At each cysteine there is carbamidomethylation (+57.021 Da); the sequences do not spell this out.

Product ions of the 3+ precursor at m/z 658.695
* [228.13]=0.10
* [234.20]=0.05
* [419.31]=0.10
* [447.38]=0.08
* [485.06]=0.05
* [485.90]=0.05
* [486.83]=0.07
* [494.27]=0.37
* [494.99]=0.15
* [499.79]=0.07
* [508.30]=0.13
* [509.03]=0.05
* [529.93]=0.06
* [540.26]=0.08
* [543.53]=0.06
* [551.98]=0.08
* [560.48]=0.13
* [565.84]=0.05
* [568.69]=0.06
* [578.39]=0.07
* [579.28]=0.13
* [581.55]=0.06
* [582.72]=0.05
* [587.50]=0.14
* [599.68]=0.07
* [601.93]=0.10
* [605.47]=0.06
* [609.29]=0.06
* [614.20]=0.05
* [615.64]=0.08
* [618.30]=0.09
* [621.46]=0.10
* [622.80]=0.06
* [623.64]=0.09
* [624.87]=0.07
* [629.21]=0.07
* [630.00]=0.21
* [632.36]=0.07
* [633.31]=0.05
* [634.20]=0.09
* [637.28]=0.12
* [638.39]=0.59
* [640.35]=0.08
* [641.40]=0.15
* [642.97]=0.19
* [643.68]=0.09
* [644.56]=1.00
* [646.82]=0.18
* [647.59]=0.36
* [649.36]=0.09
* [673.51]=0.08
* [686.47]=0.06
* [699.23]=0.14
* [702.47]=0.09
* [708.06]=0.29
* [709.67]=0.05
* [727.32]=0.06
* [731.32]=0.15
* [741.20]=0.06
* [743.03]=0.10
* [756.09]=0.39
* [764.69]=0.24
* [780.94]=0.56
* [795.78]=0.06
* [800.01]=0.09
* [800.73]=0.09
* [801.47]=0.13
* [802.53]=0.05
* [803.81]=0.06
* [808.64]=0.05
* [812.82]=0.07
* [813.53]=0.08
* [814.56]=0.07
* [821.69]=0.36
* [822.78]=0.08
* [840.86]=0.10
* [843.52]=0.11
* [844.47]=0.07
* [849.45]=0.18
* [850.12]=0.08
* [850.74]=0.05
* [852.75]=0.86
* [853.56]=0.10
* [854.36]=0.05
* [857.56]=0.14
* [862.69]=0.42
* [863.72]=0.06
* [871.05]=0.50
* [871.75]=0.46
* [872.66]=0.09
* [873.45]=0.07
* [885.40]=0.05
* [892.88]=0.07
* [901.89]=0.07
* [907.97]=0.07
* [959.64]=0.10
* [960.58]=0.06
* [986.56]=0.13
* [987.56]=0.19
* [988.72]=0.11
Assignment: LRN(deam)WHHGLSAQILNVKS
Confidence: 60%
Close rivals: LR(cit)NWHHGLSAQILNVKS (confidence 20%)
The peaks do not settle the modification site.
Organism: Mus musculus
Peak identities, assuming the first:
mz,ion
234.20,y2
447.38,y4
508.30,b8++
551.98,b9++
560.48,y5
587.50,b10++
634.20,y12++
673.51,y6
702.47,y13++
708.06,b12++
764.69,b13++
801.47,y7
802.53,y7 13C
821.69,b14++
852.75,y15++
871.05,b15++
959.64,y9
960.58,y9 13C

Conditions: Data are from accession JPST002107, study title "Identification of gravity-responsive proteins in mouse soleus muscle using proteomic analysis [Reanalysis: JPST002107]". Source organism: Mus musculus. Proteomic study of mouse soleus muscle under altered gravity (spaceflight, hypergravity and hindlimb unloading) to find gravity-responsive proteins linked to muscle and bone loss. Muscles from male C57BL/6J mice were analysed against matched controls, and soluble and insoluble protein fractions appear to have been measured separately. Proteolysis: trypsin. Data were collected with CID fragmentation on LTQ Orbitrap Elite. Expect fragment mass errors of up to 0.5 m/z.